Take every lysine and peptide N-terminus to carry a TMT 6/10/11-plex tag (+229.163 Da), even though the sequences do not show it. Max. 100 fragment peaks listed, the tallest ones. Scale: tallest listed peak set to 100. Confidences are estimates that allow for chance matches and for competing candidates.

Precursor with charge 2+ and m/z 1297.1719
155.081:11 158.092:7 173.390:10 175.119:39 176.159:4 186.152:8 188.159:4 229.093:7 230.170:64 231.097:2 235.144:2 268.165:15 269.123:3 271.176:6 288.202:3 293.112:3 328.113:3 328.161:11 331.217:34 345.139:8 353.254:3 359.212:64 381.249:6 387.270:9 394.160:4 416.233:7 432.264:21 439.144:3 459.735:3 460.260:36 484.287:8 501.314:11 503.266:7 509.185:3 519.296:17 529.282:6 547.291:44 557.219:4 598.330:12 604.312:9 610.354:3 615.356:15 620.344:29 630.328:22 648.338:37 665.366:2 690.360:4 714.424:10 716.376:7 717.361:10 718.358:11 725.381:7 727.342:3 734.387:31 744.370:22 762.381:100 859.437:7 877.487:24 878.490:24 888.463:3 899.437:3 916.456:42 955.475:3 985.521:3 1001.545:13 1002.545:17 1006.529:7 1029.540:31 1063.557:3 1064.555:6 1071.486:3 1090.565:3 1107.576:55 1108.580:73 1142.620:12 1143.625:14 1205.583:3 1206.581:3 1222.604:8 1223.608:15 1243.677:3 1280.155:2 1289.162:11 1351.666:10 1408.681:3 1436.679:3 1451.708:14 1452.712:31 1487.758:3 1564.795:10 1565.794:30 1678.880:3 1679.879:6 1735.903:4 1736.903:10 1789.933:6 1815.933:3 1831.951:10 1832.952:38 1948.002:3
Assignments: 175.12 y1 +R, 288.20 y2 +L, 387.27 y3 +V, 501.31 y4 +N, 615.36 y5 +N, 714.42 y6 +V, 877.49 y7 +Y, 1006.53 y8 +E, 1107.58 y9 +T, 1222.60 y10 +D, 1451.71 y12 +TQ, 1564.80 y13 +I, 1831.95 y16 +PGI, 359.21 b1 +E, 460.26 b2 +T, 547.29 b3 +S, 648.34 b4 +T, 762.38 b5 +N, 859.44 b6 +P, 916.46 b7 +G, 1029.54 b8 +I, 1142.62 b9 +I, 1243.68 b10 +T, 158.09 y1-NH3, 271.18 y2-NH3, 484.29 y4-NH3, 598.33 y5-NH3, 1205.58 y10-NH3, 529.28 b3-H2O, 630.33 b4-H2O, 744.37 b5-H2O, 899.44 b7-NH3, 331.22 a1, 432.26 a2, 519.30 a3, 620.34 a4, 734.39 a5, 888.46 a7, 1001.55 a8, 155.08 int(PG), 229.09 int(NN), 231.10 int(TE), 268.17 int(PGI), 269.12 int(NPG), 293.11 int(EY), 328.16 int(VNN), 345.14 int(TQD), 381.25 int(PGII), 394.16 int(TEY), 509.19 int(DTEY), 610.35 int(PGIITQ), 230.17 intact tag, 878.49 y7 M+1, 1108.58 y9 M+1, 1143.63 b9 M+1, 1206.58 y10-NH3 M+1
ID: ETSTNPGIITQDTEYVNNVLR
Probability: 0.99
Chemical formula: C108[13C]4H182N29[15N]O40; Share of listed intensity explained: 77%; Cleavages seen: 20 of 20; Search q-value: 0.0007; Neutral mass: 2592.329 Da; Order not shown by the fragments: none

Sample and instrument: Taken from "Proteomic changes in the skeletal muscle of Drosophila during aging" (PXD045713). Source species: Drosophila melanogaster. Proteolytic enzyme: trypsin. Fragment spectra were generated by HCD and measured on Orbitrap Fusion.